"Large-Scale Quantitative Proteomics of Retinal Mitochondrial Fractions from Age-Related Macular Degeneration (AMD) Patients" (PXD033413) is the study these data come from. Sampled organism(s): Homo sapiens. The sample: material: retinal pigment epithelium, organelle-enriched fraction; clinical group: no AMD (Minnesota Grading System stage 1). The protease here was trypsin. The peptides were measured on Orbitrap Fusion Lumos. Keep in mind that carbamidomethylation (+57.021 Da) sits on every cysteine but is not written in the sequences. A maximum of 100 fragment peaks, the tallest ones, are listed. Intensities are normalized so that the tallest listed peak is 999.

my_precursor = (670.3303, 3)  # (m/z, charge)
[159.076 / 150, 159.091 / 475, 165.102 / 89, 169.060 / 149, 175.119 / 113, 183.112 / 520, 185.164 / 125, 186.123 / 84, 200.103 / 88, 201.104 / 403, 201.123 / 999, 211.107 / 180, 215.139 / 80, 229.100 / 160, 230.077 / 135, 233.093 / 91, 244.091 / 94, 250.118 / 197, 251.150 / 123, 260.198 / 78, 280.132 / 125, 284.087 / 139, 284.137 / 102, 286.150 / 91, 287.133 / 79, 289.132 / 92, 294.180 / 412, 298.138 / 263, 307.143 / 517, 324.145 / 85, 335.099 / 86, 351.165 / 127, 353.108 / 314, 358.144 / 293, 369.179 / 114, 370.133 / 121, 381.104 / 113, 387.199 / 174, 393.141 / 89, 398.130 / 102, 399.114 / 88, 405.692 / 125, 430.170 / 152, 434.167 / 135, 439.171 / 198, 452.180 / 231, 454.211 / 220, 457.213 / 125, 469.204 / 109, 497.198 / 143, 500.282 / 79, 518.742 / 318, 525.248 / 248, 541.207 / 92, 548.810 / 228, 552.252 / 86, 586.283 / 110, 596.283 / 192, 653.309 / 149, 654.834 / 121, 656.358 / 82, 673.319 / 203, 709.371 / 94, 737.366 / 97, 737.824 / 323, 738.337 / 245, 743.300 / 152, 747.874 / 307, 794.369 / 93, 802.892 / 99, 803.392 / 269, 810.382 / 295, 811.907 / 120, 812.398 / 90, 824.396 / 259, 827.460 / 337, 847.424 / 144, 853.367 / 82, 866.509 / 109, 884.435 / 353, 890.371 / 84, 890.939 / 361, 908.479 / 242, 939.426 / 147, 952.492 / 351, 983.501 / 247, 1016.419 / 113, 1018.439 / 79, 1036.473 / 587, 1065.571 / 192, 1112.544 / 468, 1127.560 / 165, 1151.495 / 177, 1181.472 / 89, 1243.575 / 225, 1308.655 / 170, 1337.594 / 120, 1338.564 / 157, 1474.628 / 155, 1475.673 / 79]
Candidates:
* EVSAQWDQLKDLAAFCK, secure
Formula: C89H137N23O28S
Share of listed intensity explained: 32%
Cleavages seen: 13 of 16
Protein: Spectrin beta chain, erythrocytic (SPTB, P11277)
Measured neutral mass: 2007.969 Da
Residues whose order the peaks leave open: E1-V2, D7-Q8, C16-K17
Fragment annotation:
  201.12 a2
  307.14 y2
  159.09 imm(W)
  890.94 y15++
  952.49 y8
  747.87 y12++
  803.39 y13-NH3++
  298.14 b3-H2O
  824.40 y7
  525.25 y4
  454.21 y3
  596.28 y5
  1065.57 y9
  211.11 b2-H2O
  1308.66 y11
  430.17 internal-QWD
  847.42 y14++
  654.83 y11++
  811.91 y13++
  369.18 b4-H2O
  802.89 y13-H2O++
  709.37 y6
  289.13 y2-H2O
  287.13 internal-SAQ
Probable co-eluting peptide: EGDNVNYDWIHWDPEHSYEFK, charge 4, m/z 670.79; its peaks: y2 294.18, y4 586.28, y5 673.32, y6 810.38, y8 1036.47, y9 1151.50, y11 1474.63